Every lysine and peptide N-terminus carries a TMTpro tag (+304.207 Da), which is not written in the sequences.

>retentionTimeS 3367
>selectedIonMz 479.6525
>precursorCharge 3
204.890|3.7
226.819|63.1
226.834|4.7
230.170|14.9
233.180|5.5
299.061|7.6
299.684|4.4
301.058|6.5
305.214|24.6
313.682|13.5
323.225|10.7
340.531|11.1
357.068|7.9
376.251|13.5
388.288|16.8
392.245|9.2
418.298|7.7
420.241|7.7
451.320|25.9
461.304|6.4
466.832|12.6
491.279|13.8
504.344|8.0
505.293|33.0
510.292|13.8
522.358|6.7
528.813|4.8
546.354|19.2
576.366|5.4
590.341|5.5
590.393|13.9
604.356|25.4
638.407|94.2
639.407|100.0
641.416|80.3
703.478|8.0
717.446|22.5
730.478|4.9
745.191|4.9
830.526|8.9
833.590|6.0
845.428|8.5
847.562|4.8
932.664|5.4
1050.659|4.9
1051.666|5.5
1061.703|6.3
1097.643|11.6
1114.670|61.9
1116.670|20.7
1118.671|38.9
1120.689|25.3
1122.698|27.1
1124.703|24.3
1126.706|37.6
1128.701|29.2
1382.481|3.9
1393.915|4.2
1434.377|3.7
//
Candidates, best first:
1. AEVLLKR [98%]
Calculated mass: 1435.9372 Da | Intensity explained: 17% | Bonds covered: 5 of 6 | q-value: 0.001 | Precursor neutral mass: 1435.936 Da
Matched peaks:
* 833.59 = y4
* 932.66 = y5
* 466.83 = y5^2
* 1061.70 = y6
* 376.25 = b1
* 505.29 = b2
* 604.36 = b3
* 717.45 = b4
* 830.53 = b5
* 590.39 = y2-NH3
* 703.48 = y3-NH3
* 576.37 = a3
* 305.21 = intact tag

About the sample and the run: Sample origin: Bdellovibrio bacteriovorus HD100. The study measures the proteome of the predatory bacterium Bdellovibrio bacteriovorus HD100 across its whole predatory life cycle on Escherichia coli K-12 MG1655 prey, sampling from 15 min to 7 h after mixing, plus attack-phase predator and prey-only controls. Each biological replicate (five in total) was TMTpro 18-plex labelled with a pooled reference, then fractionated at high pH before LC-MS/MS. Recorded for this sample: strain: HD100 and K-12 MG1655; material: cell pellet; genotype: wild type; medium: Ca/HEPES buffer. Peptides were produced with trypsin as the protease. What were the spectra measured on? Orbitrap Fusion Lumos.